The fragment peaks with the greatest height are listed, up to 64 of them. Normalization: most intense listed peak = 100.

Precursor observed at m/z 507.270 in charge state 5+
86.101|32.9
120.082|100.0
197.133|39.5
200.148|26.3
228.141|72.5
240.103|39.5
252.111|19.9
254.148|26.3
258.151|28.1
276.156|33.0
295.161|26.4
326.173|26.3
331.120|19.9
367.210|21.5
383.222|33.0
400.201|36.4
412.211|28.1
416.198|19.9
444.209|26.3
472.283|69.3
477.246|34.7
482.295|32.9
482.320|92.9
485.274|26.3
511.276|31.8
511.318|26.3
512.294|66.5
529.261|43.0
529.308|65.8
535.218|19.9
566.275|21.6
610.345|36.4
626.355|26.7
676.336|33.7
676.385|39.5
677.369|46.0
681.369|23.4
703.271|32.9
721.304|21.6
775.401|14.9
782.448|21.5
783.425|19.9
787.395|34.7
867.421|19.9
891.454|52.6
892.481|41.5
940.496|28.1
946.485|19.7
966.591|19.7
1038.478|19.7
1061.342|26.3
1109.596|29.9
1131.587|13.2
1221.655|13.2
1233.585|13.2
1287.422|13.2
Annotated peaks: [(276.16, "y2 +EK"), (472.28, "y4 +PV"), (529.31, "y5 +G"), (891.45, "y8 +SQF"), (412.21, "b4"), (610.35, "b6 +VV"), (787.40, "y7-NH3"), (254.15, "int(GPV)"), (326.17, "int(PVE)"), (444.21, "int(SNEL)"), (120.08, "immonium F")]
Rank 1: NLSPVVSNELLEQAFSQFGPVEK
Match confidence: 0.90
Modified residues: none
Molecular formula: C114H178N28O37
Cleavages seen: 6 of 22
Protein match: Paraspeckle component 1 (PSPC1, Q8WXF1)
Neutral mass: 2531.314 Da
Residues whose order the peaks leave open: N1-P4, S7-F15, S16-F18, P20-V21, E22-K23

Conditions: The analysed material came from Homo sapiens. Experimental condition: strain: 585A1 induced pluripotent stem cell line; material: cells. For digestion, trypsin was used. Instrument: TripleTOF 5600.